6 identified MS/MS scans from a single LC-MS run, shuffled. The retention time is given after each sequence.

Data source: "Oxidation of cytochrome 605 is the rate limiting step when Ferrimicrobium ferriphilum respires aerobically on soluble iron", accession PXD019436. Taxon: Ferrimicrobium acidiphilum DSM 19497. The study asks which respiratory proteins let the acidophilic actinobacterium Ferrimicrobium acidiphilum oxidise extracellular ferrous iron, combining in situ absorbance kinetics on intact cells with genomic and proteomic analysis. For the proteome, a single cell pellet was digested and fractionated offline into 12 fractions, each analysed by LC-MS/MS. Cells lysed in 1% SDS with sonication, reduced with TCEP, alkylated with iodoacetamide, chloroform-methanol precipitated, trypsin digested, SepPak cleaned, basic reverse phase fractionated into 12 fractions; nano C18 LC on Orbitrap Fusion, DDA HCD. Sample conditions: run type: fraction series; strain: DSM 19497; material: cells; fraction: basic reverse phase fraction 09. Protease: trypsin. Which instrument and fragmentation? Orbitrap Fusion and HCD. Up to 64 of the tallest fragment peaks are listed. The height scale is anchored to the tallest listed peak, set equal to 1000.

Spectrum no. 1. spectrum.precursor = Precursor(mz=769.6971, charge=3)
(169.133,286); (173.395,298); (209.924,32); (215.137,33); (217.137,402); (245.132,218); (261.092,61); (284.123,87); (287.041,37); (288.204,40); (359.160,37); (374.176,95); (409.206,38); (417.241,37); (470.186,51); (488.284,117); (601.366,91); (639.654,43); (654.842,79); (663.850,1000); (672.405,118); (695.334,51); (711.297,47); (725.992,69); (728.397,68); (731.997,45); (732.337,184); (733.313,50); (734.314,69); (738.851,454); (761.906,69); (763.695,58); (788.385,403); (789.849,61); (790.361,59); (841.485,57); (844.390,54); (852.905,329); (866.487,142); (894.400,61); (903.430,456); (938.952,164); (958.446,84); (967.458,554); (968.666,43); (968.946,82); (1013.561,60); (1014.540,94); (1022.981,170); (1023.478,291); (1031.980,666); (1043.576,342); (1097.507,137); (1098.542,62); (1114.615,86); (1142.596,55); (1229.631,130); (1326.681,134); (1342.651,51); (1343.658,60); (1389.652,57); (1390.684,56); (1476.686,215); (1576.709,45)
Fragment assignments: 1031.98 (y(19)++) | 967.46 (y(18)++) | 903.43 (y(16)++) | 738.85 (y(13)++) | 788.39 (y(14)++) | 217.14 (a(2)) | 852.91 (y(15)++) | 1023.48 (y(19)-H2O++ 13C) | 245.13 (b(2)) | 1476.69 (y(13)) | 1022.98 (y(19)-H2O++) | 938.95 (y(17)++) | 866.49 (y(8)) | 1097.51 (y(20)++) | 1229.63 (y(11)) | 672.41 (y(6)) | 488.28 (y(4)) | 374.18 (b(3)) | 601.37 (y(5)) | 958.45 (y(18)-H2O++) | 261.09 (internal-ME) | 1013.56 (y(9)) | 763.70 (precursor-H2O+++) | 1389.65 (y(12)) | 1142.60 (y(10)) | 844.39 (y(15)-NH3++) | 695.33 (y(12)++) | 288.20 (y(2))
Sequence: LMEGATEVSC[Carbamidomethyl]SEFGHAIAERI - confident, 99%
Eluted at 34.8 min

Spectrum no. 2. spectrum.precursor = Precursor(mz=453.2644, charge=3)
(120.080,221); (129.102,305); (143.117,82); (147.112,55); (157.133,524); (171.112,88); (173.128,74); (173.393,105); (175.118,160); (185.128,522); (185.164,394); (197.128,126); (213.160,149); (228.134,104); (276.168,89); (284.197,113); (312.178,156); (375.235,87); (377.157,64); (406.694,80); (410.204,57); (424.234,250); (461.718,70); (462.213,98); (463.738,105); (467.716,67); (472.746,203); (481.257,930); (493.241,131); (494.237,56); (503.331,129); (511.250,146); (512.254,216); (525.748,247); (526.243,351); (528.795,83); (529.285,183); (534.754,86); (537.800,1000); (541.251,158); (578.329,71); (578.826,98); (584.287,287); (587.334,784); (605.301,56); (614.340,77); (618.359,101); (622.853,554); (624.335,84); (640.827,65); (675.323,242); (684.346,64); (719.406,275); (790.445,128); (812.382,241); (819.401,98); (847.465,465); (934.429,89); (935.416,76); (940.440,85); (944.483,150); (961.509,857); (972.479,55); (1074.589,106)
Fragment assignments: 537.80 (y(10)++) | 481.26 (y(9)++) | 961.51 (y(9)) | 587.33 (y(11)++) | 622.85 (y(12)++) | 157.13 (a(2)) | 185.13 (b(2)) | 847.47 (y(8)) | 185.16 (internal-VI-CO) | 719.41 (y(6)) | 424.23 (y(8)++) | 472.75 (y(9)-NH3++) | 529.29 (y(10)-NH3++) | 175.12 (y(1)) | 944.48 (y(9)-NH3) | 213.16 (internal-VI) | 503.33 (y(4)) | 790.45 (y(7)) | 284.20 (b(3)) | 1074.59 (y(10)) | 228.13 (internal-IN) | 618.36 (y(5)) | 578.83 (y(11)-NH3++) | 276.17 (y(2)) | 171.11 (internal-AV) | 375.24 (y(3)) | 528.80 (y(10)-H2O++) | 143.12 (internal-AV-CO) | 614.34 (y(12)-NH3++) | 578.33 (y(11)-H2O++)
Sequence: LAVINGATDKVTR - confident, 99%
Eluted at 22.7 min

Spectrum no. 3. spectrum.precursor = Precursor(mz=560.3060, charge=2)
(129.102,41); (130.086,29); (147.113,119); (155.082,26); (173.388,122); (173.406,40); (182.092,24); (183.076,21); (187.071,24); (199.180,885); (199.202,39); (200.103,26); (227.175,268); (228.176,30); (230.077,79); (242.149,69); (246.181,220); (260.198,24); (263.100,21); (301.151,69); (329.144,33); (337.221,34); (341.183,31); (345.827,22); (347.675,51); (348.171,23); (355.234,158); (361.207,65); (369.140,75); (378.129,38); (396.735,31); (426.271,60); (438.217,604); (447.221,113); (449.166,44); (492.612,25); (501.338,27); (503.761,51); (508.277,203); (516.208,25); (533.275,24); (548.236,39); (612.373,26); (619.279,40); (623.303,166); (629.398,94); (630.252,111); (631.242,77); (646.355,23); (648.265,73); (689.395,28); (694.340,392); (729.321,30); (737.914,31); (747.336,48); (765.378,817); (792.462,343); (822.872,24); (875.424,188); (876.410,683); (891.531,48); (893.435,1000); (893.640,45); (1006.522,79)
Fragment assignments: 893.44 (y(8)) | 199.18 (a(2)) | 765.38 (y(7)) | 876.41 (y(8)-NH3) | 438.22 (y(8)-H2O++) | 694.34 (y(6)) | 227.18 (b(2)) | 246.18 (y(2)) | 508.28 (y(4)) | 875.42 (y(8)-H2O) | 623.30 (y(5)) | 355.23 (b(3)) | 147.11 (y(1)) | 447.22 (y(8)++) | 1006.52 (y(9)) | 242.15 (internal-IQ) | 361.21 (y(3)) | 426.27 (b(4)) | 347.68 (y(6)++) | 503.76 (y(9)++) | 449.17 (internal-ADFD) | 129.10 (y(1)-H2O) | 378.13 (internal-DFD) | 337.22 (b(3)-H2O) | 130.09 (y(1)-NH3) | 200.10 (internal-QA) | 187.07 (internal-AD) | 263.10 (internal-DF)
Sequence: LIQAADFDVK - confident, 99%
Eluted at 29.8 min

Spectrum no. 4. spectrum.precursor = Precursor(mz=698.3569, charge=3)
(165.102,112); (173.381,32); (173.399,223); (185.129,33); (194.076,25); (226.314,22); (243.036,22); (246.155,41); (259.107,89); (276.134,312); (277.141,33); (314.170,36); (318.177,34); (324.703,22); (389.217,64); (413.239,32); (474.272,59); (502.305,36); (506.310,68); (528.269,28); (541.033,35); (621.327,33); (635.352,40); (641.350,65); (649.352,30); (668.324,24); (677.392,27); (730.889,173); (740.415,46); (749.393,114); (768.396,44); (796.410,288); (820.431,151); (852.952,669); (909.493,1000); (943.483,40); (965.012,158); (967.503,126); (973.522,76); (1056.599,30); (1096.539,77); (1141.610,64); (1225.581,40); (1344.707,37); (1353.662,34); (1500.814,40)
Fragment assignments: 820.43 (y(7)) | 967.50 (y(8)) | 749.39 (y(6)) | 1096.54 (y(9)) | 506.31 (y(4)) | 641.35 (b(6)) | 740.42 (b(7)) | 246.16 (y(2)) | 635.35 (y(5)) | 1225.58 (y(10)) | 314.17 (b(3)) | 318.18 (y(5)++) | 185.13 (b(2)) | 413.24 (b(4)) | 668.32 (y(11)-H2O++)
Sequence: IAEVVEVQEEFANEFIAR - confident, 99%
Probably mixed in: FQILMYRPLYFFGVGNK [z=3] - 276.13 (b(2)) | 389.22 (b(3)) | 502.31 (b(4)) | 796.41 (b(6)) | 1141.61 (y(10))
Eluted at 43.9 min

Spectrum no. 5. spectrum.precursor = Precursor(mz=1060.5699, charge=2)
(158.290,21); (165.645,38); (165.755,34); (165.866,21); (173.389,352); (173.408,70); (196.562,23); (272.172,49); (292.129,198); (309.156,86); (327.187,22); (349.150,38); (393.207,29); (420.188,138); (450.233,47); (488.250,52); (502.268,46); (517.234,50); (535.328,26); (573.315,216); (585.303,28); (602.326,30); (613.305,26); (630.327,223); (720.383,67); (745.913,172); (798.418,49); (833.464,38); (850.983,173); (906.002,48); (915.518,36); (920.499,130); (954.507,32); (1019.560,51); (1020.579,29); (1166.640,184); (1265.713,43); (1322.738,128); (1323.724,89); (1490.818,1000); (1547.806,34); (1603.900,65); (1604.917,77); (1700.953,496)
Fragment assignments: 1490.82 (y(14)) | 1700.95 (y(16)) | 630.33 (b(6)) | 573.32 (y(5)) | 292.13 (b(3)) | 1166.64 (y(10)) | 850.98 (y(16)++) | 745.91 (y(14)++) | 420.19 (b(4)) | 920.50 (y(8)) | 1322.74 (y(12)) | 1604.92 (y(15) 13C) | 720.38 (y(6)) | 1603.90 (y(15)) | 1019.56 (y(9)) | 517.23 (b(5)) | 272.17 (y(2)) | 798.42 (b(8)) | 906.00 (y(17)-H2O++) | 502.27 (internal-YQPL) | 1265.71 (y(11)) | 833.46 (y(7)) | 349.15 (internal-GYQ) | 954.51 (b(10)) | 602.33 (a(6)) | 535.33 (internal-PLPAGV) | 613.31 (b(6)-NH3)
Sequence: AGYQPLPAGVFVSLFPGFPR - confident, 99%
Eluted at 50.0 min

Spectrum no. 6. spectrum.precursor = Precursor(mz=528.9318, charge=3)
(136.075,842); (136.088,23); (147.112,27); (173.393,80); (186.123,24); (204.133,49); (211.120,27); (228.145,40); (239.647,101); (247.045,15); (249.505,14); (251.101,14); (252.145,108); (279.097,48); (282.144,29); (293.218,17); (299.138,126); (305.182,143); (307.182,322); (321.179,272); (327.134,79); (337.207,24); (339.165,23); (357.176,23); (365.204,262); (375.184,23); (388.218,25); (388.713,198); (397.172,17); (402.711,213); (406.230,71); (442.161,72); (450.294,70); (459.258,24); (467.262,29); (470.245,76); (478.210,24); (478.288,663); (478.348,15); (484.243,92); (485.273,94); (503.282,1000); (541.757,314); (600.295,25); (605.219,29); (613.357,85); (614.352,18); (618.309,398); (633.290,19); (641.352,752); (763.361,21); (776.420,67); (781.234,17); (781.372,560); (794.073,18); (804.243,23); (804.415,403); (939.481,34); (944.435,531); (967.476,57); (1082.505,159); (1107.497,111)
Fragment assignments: 503.28 (y(5)) | 136.08 (imm. Y) | 641.35 (b(5)) | 478.29 (b(4)) | 781.37 (y(7)) | 944.44 (y(8)) | 804.42 (b(6)) | 618.31 (y(6)) | 541.76 (b(8)++) | 321.18 (b(5)++) | 365.20 (b(3)) | 402.71 (b(6)++) | 1082.51 (b(8)) | 305.18 (y(3)) | 299.14 (internal-YY-CO) | 1107.50 (y(9)) | 252.15 (y(5)++) | 239.65 (b(4)++) | 485.27 (y(5)-H2O) | 484.24 (b(7)++) | 613.36 (a(5)) | 327.13 (internal-YY) | 442.16 (internal-YYD) | 406.23 (y(4)) | 450.29 (a(4)) | 776.42 (a(6)) | 967.48 (b(7)) | 204.13 (y(2)) | 279.10 (internal-YD) | 228.15 (b(2)) | 939.48 (a(7)) | 605.22 (internal-YYYD) | 211.12 (b(2)-NH3) | 147.11 (y(1)) | 388.22 (y(4)-H2O) | 600.30 (y(6)-H2O) | 337.21 (a(3)) | 186.12 (y(2)-H2O) | 357.18 (internal-PTTG) | 763.36 (y(7)-H2O) | 251.10 (internal-YD-CO)
Sequence: ARHLYYYDPTTGK - confident, 99%
Eluted at 22.1 min